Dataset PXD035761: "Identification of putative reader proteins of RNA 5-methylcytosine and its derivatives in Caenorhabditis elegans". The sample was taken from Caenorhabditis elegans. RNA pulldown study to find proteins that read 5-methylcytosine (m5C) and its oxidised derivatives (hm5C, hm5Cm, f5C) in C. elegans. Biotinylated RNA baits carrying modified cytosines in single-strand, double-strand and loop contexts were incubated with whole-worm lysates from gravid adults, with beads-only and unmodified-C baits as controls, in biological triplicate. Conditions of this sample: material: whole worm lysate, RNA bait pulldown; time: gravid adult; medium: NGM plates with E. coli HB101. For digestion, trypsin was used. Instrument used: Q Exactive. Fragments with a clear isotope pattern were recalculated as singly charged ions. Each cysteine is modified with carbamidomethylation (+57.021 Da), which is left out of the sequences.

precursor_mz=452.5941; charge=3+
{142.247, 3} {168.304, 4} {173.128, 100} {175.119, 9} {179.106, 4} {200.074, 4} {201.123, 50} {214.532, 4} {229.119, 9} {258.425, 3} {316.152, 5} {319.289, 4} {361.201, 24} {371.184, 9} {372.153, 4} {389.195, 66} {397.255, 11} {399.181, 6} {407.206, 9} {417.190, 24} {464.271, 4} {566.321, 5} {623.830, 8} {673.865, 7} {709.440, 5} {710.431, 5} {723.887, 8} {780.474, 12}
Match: SLDLFANVVHIK
How sure: 0.99
Modified residues: none
Elemental formula: C63H102N16O17
Theoretical neutral mass: 1354.7609 Da
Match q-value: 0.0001
Observed mass: 1354.760 Da
Order not shown by the fragments: S1-L2, N7-V9, H10-K12
Peak identities:
m/z 173.13: a2+
m/z 201.12: b2+
m/z 229.12: int. LD
m/z 316.15: b3+
m/z 397.26: y3+
m/z 464.27: y8++
m/z 709.44: y6+
m/z 780.47: y7+